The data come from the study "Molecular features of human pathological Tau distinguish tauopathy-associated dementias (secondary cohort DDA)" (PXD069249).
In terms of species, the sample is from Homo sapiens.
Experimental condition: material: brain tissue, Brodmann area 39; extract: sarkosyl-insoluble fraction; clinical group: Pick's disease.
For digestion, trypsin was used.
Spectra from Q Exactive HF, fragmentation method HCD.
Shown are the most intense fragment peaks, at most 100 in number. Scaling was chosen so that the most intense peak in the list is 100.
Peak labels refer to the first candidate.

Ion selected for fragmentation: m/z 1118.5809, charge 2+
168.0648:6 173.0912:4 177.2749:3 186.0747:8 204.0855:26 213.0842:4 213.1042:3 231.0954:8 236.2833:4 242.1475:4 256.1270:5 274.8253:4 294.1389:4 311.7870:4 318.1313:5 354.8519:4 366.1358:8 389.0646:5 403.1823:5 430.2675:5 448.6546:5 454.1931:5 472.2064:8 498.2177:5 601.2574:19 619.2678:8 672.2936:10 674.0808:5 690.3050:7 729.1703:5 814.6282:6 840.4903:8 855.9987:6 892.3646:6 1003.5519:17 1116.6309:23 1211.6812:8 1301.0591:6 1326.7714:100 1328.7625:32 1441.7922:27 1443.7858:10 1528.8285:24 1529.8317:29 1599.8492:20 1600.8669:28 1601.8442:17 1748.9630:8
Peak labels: 840.49 is y8, 1003.55 is y9, 1116.63 is y10, 1326.77 is y12, 1441.79 is y13, 1528.83 is y14, 173.09 is b2, 403.18 is b4, 256.13 is b3-H2O, 472.21 is b5-H2O, 619.27 is b6-H2O, 690.31 is b7-H2O, 892.36 is b9-H2O, 213.08 is int DP, 231.10 is int TE, 242.15 is int AVA, 1529.83 is y14 M+1
Sequences that fit:
1) TATESFASDPILYRPVAVALD (0.90)
Mass error: +2.2 ppm
Bonds covered: 8 of 20
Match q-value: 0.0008
From protein: Pyruvate kinase PKM (PKM, P14618)
Protein positions: 93-113
Protein's organism: Homo sapiens
Observed mass: 2235.147 Da
Specificity: one end was not made by the enzyme
Stretches of unproven order: T1-A2, T3-E4, S5-A7, P10-I11, R14-D21